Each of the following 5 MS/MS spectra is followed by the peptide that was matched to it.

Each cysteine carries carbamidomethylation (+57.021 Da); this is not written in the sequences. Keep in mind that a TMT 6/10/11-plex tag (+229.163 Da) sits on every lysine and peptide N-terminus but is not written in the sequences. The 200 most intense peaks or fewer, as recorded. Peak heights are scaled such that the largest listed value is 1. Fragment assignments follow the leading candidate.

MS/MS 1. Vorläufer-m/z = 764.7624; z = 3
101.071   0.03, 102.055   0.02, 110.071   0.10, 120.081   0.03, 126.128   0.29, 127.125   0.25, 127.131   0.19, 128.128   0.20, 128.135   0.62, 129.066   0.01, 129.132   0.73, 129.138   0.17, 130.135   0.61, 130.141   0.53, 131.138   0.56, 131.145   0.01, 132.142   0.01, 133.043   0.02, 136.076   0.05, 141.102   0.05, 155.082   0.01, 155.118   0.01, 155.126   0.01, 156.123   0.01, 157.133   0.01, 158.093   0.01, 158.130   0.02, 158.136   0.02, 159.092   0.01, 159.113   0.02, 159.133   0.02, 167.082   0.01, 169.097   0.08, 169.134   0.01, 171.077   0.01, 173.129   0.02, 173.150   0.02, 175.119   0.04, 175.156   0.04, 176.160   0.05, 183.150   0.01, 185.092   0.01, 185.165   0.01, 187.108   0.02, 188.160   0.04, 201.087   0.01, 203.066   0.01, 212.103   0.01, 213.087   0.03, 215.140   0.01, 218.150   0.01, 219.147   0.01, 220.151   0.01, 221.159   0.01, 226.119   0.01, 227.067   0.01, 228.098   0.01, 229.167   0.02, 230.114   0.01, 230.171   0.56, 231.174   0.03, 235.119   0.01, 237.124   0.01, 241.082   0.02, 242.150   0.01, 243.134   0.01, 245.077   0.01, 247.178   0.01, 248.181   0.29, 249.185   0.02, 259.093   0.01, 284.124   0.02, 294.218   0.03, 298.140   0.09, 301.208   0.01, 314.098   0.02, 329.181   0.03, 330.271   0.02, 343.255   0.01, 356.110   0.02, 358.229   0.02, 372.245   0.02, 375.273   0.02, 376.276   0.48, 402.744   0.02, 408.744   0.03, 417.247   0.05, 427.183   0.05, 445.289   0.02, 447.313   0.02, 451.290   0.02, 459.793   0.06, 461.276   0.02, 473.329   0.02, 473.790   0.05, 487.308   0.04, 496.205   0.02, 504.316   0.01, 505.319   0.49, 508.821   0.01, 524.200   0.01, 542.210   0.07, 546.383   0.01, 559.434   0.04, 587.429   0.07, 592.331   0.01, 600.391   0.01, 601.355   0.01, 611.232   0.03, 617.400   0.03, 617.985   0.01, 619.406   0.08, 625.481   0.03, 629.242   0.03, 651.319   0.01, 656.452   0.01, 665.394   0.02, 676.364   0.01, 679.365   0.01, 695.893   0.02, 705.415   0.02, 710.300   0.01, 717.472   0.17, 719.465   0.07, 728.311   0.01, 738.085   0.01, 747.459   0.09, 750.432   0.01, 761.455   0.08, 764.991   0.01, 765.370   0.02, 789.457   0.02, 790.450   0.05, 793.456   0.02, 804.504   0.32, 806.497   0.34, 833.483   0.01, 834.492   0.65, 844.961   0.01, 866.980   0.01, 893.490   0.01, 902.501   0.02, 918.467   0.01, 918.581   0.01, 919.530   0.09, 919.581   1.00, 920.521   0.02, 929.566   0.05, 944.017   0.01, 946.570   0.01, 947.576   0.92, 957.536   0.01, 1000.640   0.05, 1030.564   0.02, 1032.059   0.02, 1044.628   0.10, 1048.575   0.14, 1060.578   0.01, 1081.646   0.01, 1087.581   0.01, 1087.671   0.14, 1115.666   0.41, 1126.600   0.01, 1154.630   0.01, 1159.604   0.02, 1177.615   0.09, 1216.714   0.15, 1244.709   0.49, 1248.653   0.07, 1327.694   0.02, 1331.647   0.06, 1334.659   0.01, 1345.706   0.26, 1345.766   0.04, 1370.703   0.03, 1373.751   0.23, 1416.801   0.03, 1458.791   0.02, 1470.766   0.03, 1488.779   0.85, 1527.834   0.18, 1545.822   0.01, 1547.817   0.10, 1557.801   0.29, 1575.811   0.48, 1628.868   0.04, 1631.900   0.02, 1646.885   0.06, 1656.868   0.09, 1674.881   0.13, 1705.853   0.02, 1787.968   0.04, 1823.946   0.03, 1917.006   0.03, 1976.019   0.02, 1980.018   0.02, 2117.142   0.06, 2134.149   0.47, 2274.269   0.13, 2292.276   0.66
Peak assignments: imm E 102.055; tag reporter 126.128; tag reporter 127.125; tag reporter 127.131; tag reporter 128.128; tag reporter 128.135; tag reporter 129.132; tag reporter 129.138; tag reporter 130.135; tag reporter 130.141; tag reporter 131.138; tag reporter 131.145; tag reporter 13C 132.142; imm C(cam) 133.043; internal PA-CO 141.102; internal SV-CO 159.113; internal PA 169.097; internal SV 187.108; internal AE 201.087; internal DS 203.066; internal LE-CO 215.140; internal ED-H2O 227.067; whole tag 230.171; whole tag 13C 231.174; internal EE-H2O 241.082; internal LE 243.134; internal ED 245.077; internal EE 259.093; b1 2+ 294.218; internal PAE 298.140; y1 376.276; b3-H2O 2+ 408.744; internal PAEE 427.183; y2-H2O 487.308; y2 505.319; internal PAEED 542.210; a1 559.434; b1 587.429; y3-H2O 600.391; internal PAEEDS 629.242; y4 717.472; a2 719.465; b2 747.459; y5 804.504; a3 806.497; b3 834.492; y6-NH3 902.501; y6 919.530; a4 919.581; b4-H2O 929.566; b4 947.576; y7-H2O 1030.564; b5 1044.628; y7 1048.575; a6 1087.671; b6 1115.666; y8-H2O 1159.604; y8 1177.615; a7 1216.714; b7 1244.709; y9 1248.653; y10-H2O 1327.694; y10 1345.706; b8 1373.751; y11 1458.791; b9-H2O 1470.766; b9 1488.779; y12 1545.822; a10 1547.817; b10-H2O 1557.801; b10 1575.811; a11 1646.885; b11-H2O 1656.868; b11 1674.881; y13 1705.853; b12 1787.968; b13 1917.006; p 2292.276
Best candidate: KCSLPAEEDSVLEK
ID confidence: confident
Mods: only the fixed ones
Calculated monoisotopic mass: 2291.2651 Da
Mass error: +0.1 ppm
Backbone bonds with an ion: 13 of 13
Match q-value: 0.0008
Neutral mass: 2291.265 Da

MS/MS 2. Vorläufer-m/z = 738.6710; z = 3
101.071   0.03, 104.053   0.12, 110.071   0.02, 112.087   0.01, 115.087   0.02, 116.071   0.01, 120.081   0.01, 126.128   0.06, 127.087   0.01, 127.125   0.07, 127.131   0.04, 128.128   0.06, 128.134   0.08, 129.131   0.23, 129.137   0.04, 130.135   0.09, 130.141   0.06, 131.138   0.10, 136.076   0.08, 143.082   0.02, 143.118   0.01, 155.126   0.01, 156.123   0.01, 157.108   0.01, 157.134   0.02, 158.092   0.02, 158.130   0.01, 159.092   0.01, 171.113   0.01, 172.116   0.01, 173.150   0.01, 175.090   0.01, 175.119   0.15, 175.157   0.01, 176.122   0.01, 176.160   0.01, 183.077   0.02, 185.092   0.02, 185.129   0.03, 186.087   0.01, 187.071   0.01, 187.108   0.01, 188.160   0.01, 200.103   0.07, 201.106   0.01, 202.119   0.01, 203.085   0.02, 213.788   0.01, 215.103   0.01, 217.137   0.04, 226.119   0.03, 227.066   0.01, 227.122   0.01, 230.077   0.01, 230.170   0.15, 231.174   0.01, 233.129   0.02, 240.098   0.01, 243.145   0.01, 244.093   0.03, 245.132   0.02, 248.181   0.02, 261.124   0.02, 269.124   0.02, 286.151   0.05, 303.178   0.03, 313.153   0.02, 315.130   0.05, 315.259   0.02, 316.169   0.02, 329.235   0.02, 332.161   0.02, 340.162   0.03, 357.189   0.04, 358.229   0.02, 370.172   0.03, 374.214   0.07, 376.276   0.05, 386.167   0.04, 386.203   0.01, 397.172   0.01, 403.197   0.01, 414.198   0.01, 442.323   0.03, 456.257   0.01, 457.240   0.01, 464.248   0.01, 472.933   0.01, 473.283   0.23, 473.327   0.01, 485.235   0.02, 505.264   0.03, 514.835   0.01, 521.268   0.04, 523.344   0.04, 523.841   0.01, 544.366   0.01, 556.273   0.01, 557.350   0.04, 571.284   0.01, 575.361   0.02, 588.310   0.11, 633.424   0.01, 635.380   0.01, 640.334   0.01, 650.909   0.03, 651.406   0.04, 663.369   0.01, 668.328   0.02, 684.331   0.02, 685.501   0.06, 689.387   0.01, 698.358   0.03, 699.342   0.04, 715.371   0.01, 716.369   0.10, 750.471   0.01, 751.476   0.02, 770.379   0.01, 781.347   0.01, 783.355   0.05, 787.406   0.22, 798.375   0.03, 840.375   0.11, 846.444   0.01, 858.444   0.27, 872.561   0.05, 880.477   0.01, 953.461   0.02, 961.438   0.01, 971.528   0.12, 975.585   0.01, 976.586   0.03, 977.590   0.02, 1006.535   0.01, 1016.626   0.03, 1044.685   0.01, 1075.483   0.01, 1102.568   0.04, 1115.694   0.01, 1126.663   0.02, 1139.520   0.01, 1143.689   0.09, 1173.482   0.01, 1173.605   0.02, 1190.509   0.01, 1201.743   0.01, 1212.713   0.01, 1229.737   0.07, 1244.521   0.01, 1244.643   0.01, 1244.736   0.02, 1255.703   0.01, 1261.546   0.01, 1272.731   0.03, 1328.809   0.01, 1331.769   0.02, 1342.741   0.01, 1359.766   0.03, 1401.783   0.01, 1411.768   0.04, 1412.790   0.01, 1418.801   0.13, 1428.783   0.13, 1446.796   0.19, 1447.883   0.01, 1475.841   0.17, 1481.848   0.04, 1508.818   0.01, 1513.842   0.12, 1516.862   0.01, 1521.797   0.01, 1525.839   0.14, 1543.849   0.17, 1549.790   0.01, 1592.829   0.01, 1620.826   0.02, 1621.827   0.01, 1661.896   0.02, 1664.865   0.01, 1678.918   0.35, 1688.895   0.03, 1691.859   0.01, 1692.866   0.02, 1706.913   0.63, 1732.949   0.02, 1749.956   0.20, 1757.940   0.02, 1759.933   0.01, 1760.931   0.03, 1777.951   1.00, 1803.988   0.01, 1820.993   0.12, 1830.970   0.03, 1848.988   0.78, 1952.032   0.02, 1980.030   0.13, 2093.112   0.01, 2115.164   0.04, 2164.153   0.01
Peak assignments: imm M 104.053; imm R-NH3 112.087; tag reporter 126.128; tag reporter 127.125; tag reporter 127.131; tag reporter 128.128; tag reporter 128.134; tag reporter 129.131; tag reporter 129.137; tag reporter 130.135; tag reporter 130.141; tag reporter 131.138; imm Y 136.076; y1-H2O 157.108; y1-NH3 158.092; y1 175.119; y1 13C 176.122; whole tag 230.170; whole tag 13C 231.174; y4 464.248; b3 505.264; y5 521.268; a4 640.334; b4 668.328; y6 684.331; y7-NH3 781.347; b5 783.355; y7 798.375; b6 840.375; b7 953.461; y8 961.438; y9 1075.483; b9 1139.520; y10-NH3 1173.482; y10 1190.509; y11-NH3 1244.521; y11 1261.546
Best candidate: GSMYDGLADNYNYGTTSR
ID confidence: probable
Mods: only the fixed ones
Calculated monoisotopic mass: 2212.9898 Da
Mass error: +0.6 ppm
Backbone bonds with an ion: 13 of 17
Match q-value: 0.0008
Neutral mass: 2212.991 Da

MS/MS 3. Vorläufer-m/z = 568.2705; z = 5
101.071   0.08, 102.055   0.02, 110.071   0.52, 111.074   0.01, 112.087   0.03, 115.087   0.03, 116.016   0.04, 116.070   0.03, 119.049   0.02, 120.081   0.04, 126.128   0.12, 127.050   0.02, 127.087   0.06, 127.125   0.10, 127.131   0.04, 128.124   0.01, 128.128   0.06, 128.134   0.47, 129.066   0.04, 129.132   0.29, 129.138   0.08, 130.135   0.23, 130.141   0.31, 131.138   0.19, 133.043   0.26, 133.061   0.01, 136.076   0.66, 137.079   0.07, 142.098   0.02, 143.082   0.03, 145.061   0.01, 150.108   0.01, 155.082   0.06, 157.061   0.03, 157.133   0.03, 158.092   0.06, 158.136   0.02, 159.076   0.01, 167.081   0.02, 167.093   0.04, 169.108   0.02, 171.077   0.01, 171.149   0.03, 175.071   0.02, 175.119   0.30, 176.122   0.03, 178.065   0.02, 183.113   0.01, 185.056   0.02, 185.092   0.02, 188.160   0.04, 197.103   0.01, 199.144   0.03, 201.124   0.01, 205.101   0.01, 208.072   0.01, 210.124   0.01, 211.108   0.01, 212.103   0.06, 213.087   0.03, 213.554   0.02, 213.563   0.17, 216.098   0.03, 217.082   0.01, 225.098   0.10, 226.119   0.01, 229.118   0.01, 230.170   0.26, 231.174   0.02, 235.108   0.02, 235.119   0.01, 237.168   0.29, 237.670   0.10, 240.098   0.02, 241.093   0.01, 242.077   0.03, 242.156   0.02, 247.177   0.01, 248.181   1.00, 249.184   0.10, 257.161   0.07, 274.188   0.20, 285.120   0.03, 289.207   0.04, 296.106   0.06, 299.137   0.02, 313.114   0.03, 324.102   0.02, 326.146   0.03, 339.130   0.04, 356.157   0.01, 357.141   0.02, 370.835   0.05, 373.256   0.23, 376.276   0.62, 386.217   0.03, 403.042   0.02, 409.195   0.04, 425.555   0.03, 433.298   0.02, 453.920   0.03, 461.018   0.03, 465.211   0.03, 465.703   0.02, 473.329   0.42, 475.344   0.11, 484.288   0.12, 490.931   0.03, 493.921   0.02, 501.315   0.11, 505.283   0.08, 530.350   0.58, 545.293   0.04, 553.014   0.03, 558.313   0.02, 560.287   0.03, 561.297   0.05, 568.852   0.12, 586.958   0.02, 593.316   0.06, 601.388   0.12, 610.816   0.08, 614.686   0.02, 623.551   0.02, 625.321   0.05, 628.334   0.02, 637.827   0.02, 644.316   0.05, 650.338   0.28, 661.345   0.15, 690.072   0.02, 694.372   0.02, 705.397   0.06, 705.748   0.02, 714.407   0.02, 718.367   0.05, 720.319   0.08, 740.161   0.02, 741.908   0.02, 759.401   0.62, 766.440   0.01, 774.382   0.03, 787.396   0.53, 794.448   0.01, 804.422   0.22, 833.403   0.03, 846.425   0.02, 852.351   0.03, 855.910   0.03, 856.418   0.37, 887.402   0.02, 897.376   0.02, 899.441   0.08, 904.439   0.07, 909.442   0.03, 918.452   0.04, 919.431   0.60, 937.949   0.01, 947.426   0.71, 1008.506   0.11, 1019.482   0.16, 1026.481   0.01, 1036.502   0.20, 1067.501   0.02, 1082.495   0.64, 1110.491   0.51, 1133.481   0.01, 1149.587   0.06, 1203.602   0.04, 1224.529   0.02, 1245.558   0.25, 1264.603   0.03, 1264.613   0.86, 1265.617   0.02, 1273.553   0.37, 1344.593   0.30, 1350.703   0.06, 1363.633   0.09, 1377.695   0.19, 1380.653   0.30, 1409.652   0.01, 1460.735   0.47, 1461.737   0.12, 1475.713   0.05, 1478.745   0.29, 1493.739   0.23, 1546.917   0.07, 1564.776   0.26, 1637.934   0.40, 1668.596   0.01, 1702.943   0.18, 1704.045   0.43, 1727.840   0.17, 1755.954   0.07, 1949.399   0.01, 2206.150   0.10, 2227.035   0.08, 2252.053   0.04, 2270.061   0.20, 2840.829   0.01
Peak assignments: imm Q 101.071; imm H 110.071; imm H 13C 111.074; imm R-NH3 112.087; tag reporter 126.128; tag reporter 127.125; tag reporter 127.131; tag reporter 128.124; tag reporter 128.128; tag reporter 128.134; tag reporter 129.132; tag reporter 129.138; tag reporter 130.135; tag reporter 130.141; tag reporter 131.138; imm C(cam) 133.043; imm Y 136.076; imm Y 13C 137.079; y1-NH3 158.092; y1 175.119; y1 13C 176.122; whole tag 230.170; whole tag 13C 231.174; y2-NH3 257.161; y2 274.188; y3 373.256; y4-NH3 484.288; y4 501.315; y5-NH3 644.316; y5 661.345; y7-NH3 887.402; y7 904.439; y9-H2O 1133.481; b18-NH3 2+ 1224.529
Best candidate: HRDLAGHCYYALCSQDCQVVR
ID confidence: probable
Mods: only the fixed ones
Calculated monoisotopic mass: 2836.3159 Da
Mass error: +0.1 ppm
Backbone bonds with an ion: 6 of 20
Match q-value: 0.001
Neutral mass: 2836.316 Da

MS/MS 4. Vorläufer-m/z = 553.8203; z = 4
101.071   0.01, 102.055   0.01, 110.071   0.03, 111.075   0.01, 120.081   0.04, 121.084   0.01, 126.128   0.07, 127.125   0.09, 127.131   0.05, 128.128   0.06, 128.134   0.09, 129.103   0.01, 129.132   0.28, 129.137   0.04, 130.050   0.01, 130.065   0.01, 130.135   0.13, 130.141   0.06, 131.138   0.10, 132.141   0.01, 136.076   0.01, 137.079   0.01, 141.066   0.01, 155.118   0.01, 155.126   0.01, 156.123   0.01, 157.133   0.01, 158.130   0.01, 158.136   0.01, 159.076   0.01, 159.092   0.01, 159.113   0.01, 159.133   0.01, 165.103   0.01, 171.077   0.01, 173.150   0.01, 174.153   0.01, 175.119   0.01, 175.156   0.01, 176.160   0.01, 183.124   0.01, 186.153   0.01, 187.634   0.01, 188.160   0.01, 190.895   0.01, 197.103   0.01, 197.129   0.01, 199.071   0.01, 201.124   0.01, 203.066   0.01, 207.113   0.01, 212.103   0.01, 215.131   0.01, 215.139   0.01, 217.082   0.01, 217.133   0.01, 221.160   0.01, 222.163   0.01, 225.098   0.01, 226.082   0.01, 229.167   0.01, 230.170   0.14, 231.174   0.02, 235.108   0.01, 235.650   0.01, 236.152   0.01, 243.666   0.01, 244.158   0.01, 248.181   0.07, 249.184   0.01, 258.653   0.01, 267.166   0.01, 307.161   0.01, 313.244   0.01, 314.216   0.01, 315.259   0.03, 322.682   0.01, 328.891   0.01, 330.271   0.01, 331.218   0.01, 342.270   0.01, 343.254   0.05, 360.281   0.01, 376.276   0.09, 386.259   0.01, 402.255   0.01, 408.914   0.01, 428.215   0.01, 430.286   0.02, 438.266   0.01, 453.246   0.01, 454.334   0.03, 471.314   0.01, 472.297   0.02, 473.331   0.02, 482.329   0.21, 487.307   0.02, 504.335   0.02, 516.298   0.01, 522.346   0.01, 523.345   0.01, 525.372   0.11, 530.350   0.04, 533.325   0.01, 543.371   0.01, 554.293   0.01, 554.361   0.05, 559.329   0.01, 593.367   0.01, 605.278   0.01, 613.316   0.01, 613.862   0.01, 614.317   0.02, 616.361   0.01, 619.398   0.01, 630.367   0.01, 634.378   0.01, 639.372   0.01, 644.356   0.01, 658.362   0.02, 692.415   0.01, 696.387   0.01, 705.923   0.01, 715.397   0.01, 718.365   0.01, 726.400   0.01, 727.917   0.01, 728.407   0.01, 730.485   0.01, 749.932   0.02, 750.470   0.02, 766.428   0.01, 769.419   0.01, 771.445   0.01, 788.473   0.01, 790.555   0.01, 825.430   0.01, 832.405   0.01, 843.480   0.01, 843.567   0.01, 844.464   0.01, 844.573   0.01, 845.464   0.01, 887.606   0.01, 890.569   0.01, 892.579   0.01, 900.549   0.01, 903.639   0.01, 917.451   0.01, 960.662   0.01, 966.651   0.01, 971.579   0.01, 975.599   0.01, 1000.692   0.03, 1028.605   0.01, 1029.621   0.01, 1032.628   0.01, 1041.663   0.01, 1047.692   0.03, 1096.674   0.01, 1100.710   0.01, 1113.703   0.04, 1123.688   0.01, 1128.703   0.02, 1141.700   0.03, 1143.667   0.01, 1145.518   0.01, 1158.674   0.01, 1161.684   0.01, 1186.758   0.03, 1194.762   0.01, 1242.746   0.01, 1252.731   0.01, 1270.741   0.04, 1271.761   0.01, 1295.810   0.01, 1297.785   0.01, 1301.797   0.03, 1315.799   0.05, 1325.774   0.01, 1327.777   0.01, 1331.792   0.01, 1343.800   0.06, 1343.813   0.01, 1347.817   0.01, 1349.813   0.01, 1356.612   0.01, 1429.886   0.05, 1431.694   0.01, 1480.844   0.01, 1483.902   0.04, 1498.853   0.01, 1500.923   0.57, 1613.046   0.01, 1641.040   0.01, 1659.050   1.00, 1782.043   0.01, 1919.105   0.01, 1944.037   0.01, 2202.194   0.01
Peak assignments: imm Q 101.071; imm F 120.081; imm F 13C 121.084; tag reporter 126.128; tag reporter 127.125; tag reporter 127.131; tag reporter 128.128; tag reporter 128.134; tag reporter 129.132; tag reporter 129.137; tag reporter 130.135; tag reporter 130.141; tag reporter 131.138; tag reporter 13C 132.141; whole tag 230.170; whole tag 13C 231.174; b1 331.218; y1 376.276; b2 402.255; b3 516.298; a4 616.361; b4 644.356; y9 2+ 705.923; b5 715.397; y3 790.555; y4 903.639; b7 917.451; y5 960.662; y6 1047.692; y7 1194.762; y8 1295.810; y10-NH3 1480.844
Best candidate: TANQASDTFSGIGKK
ID confidence: probable
Mods: only the fixed ones
Calculated monoisotopic mass: 2211.2468 Da
Mass error: +2.4 ppm
Backbone bonds with an ion: 13 of 14
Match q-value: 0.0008
Neutral mass: 2211.252 Da

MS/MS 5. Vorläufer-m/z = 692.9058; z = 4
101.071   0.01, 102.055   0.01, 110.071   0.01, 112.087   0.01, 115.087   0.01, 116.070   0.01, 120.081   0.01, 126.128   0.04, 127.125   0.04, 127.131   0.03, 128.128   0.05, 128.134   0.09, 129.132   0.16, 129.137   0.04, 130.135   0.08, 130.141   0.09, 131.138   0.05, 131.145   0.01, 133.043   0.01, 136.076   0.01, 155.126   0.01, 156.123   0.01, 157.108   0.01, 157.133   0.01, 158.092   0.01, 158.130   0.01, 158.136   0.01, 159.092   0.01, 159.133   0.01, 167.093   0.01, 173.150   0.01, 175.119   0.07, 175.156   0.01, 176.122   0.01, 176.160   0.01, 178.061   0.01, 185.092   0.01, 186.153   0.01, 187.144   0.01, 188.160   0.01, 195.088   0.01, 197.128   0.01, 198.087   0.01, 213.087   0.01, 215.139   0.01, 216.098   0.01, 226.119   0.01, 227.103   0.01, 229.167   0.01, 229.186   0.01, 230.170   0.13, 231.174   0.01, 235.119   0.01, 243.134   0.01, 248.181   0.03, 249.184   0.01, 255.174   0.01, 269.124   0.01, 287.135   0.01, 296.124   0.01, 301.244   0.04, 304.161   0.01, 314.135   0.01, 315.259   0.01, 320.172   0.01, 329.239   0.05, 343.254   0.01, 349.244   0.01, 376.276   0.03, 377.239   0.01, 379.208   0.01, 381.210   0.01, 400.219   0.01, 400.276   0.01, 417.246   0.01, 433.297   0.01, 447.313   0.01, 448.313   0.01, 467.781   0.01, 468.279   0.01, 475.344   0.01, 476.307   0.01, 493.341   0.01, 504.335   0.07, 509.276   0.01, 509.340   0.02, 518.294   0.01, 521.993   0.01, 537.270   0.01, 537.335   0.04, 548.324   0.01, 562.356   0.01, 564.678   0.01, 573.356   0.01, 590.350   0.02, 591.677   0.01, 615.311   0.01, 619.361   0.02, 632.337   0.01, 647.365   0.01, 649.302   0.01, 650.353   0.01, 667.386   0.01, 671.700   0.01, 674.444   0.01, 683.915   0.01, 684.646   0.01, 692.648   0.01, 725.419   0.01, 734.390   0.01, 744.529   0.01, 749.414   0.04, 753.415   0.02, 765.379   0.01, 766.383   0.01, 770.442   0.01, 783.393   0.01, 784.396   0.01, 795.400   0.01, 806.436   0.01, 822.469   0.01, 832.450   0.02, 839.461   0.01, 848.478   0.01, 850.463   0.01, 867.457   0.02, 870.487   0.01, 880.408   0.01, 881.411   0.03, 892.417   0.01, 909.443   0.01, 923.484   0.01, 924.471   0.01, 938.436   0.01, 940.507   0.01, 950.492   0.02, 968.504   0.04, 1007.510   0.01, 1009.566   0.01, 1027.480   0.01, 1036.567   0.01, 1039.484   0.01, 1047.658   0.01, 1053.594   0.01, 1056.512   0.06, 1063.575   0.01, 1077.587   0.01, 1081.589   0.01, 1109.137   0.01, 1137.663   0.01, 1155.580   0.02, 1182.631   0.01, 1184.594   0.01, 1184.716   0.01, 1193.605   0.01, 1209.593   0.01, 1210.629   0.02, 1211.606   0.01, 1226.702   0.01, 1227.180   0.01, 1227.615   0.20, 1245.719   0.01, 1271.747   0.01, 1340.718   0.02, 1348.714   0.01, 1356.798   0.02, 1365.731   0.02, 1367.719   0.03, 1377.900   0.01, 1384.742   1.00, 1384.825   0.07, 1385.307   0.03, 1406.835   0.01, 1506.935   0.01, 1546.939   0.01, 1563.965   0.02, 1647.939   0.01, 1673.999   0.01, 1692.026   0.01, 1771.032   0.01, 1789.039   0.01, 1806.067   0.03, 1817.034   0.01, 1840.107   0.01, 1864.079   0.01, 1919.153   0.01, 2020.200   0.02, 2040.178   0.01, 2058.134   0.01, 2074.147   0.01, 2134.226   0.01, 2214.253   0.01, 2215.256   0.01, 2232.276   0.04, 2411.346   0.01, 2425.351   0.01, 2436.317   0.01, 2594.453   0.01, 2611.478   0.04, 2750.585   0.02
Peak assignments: imm Q 101.071; imm E 102.055; imm H 110.071; imm R-NH3 112.087; imm F 120.081; tag reporter 126.128; tag reporter 127.125; tag reporter 127.131; tag reporter 128.128; tag reporter 128.134; tag reporter 129.132; tag reporter 129.137; tag reporter 130.135; tag reporter 130.141; tag reporter 131.138; tag reporter 131.145; whole tag 230.170; whole tag 13C 231.174; a1 315.259; b1 343.254; y1 376.276; b2 400.276; a3 509.340; y9 3+ 521.993; b3 537.335; y10 3+ 564.678; y4 744.529; b5 749.414; a6 822.469; b6-H2O 832.450; b6 850.463; b8 1077.587; y7 1377.900; y8 1506.935; y9-NH3 1546.939; y9 1563.965; y10-H2O 1673.999; y10 1692.026; y11-NH3 1789.039; y11 1806.067; y12 1919.153; y13 2020.200; y15-H2O 2214.253; y15-NH3 2215.256; y15 2232.276
Best candidate: LGHPDTLNQGEFKELVRK
ID confidence: probable
Mods: only the fixed ones
Calculated monoisotopic mass: 2767.5953 Da
Mass error: -0.4 ppm
Backbone bonds with an ion: 12 of 17
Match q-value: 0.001
Neutral mass: 2767.594 Da

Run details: Sample: Homo sapiens. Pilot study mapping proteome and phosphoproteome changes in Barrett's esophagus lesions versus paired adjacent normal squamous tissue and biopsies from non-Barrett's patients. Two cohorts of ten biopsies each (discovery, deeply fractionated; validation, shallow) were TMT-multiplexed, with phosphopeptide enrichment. The proteins underwent trypsin digestion. Data were collected on Q Exactive HF-X. These are deconvoluted peaks, so an ion of higher charge, the precursor included, can appear at its 1+ m/z.